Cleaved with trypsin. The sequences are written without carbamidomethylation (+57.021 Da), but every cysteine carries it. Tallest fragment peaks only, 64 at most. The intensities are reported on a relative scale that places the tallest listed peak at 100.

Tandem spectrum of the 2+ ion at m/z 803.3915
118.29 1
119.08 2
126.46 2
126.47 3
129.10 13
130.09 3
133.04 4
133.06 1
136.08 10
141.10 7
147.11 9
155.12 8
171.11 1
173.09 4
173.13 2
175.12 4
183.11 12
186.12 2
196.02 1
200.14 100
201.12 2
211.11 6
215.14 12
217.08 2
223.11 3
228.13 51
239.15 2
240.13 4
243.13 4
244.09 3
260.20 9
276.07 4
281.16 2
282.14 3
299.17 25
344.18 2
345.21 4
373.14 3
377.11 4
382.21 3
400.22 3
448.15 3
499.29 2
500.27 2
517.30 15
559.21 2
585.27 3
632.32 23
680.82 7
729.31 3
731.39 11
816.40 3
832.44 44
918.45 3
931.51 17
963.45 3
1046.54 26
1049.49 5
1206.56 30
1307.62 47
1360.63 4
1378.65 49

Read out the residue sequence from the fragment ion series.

With m/z 803.3915 and charge 2+, the precursor has a neutral mass of 1604.768 Da.

We read the y series from the C-terminus, starting from water plus a proton (19.018):
y1 147.11: +128.09 = K
y2 260.20: +113.09 = L/I
y4 517.30: +257.10 = tentatively A + W, or C(+57.02) + P, or E + Q, order unknown
y5 632.32: +115.02 = D
y6 731.39: +99.07 = V
y7 832.44: +101.05 = T
y8 931.51: +99.07 = V
y9 1046.54: +115.03 = D
y10 1206.56: +160.02 = C(+57.02)
y11 1307.62: +101.06 = T
y12 1378.65: +71.03 = A
From the last y ion to the whole peptide (MH+): 227.13 = tentatively A + R, or L/I + N, or Q + V, order unknown

b series (read from the N-terminus; start 1.007, a proton):
b2 228.13: +227.12 = tentatively A + R, or L/I + N, or Q + V, order unknown
b3 299.17: +71.04 = A
b4 400.22: +101.05 = T

These steps get as far as {227.12}ATCDVTVD{257.10}LK, leaving the gaps open. Mass does not tell L from I, so L stands for either.

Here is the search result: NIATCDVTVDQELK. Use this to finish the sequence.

- NI: calculated 227.127, observed 227.12
- QE: calculated 257.101, observed 257.10
Its calculated mass is 1604.772 Da, and the precursor gives 1604.768.

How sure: very high, 99%
Fragment matches: 129.10 [y1-H2O] | 130.09 [y1-NH3] | 133.04 [immonium C(cam)] | 147.11 [y1] | 173.09 [internal AT] | 173.13 [internal VT-CO] | 183.11 [internal VT-H2O] | 200.14 [a2] | 201.12 [internal VT] | 211.11 [b2-NH3] | 215.14 [internal EL-CO] | 228.13 [b2] | 243.13 [internal EL] | 244.09 [internal DQ] | 260.20 [y2] | 276.07 [internal CD] | 281.16 [b3-H2O] | 282.14 [b3-NH3] | 299.17 [b3] | 373.14 [internal DQE] | 377.11 [internal TCD] | 382.21 [b4-H2O] | 400.22 [b4] | 448.15 [internal ATCD] | 499.29 [y4-H2O] | 500.27 [y4-NH3] | 517.30 [y4] | 632.32 [y5] | 680.82 [y12-H2O++] | 731.39 [y6] | 832.44 [y7] | 931.51 [y8] | 1046.54 [y9] | 1206.56 [y10] | 1307.62 [y11] | 1360.63 [y12-H2O] | 1378.65 [y12]